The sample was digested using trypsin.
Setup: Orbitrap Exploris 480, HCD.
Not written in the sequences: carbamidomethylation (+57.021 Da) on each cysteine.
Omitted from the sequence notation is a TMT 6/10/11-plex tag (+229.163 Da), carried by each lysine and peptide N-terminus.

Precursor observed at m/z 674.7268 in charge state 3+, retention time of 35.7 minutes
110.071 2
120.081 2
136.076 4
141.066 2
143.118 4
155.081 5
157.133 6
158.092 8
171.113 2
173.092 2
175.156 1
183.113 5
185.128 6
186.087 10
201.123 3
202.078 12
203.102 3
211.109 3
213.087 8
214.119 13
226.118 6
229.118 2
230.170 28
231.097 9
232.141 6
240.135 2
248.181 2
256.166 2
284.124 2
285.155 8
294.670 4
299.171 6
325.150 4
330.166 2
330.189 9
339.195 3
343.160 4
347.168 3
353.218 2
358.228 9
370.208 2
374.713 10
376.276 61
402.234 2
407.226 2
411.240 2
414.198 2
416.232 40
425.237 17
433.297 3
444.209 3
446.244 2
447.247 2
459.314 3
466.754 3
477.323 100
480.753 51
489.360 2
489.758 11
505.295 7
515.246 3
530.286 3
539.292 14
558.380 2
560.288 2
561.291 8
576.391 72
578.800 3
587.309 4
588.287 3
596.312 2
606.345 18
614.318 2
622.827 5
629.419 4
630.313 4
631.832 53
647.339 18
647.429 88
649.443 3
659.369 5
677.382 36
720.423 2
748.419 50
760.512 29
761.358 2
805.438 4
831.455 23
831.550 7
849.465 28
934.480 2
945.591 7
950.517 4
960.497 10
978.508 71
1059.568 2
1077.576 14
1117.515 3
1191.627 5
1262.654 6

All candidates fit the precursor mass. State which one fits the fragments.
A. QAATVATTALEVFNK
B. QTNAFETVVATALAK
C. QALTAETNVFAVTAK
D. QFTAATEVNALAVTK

Best fit: D
Counting the matched b and y ions gives 2 for A, 2 for B, 3 for C and 17 for D.

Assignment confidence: 99%
Fragment annotation:
ion	m/z
y2	477.32
y4	647.43
y3	576.39
b7	978.51
y1	376.28
b5	748.42
b4	677.38
y5	760.51
tag ion	230.17
b6	849.47
b6-H2O	831.46
b3	606.35
b8	1077.58
internal VN	214.12
b7-H2O	960.50
internal NA	186.09
internal TE	231.10
b1	358.23
internal NA-CO	158.09
internal VNA	285.16
internal TE-H2O	213.09
y7	945.59
b2	505.30
y6	831.55
internal AL	185.13
internal NAL	299.17
b10	1262.65
internal AL-CO	157.13
internal TA-H2O	155.08
b9	1191.63
internal VT-H2O	183.11
b4-H2O	659.37
internal AV-CO	143.12
a7	950.52
internal EVN-H2O	325.15
y4-H2O	629.42
internal EVN	343.16
internal VT	201.12
internal TEVN	444.21
y2-H2O	459.31
internal TE-CO	203.10
internal EV-H2O	211.11
internal TEV	330.17
internal ALA	256.17
F immonium	120.08
internal NALA	370.21
internal EV	229.12
internal AV	171.11
a5	720.42
internal TA	173.09
b8-H2O	1059.57
y3-H2O	558.38
internal EVNA	414.20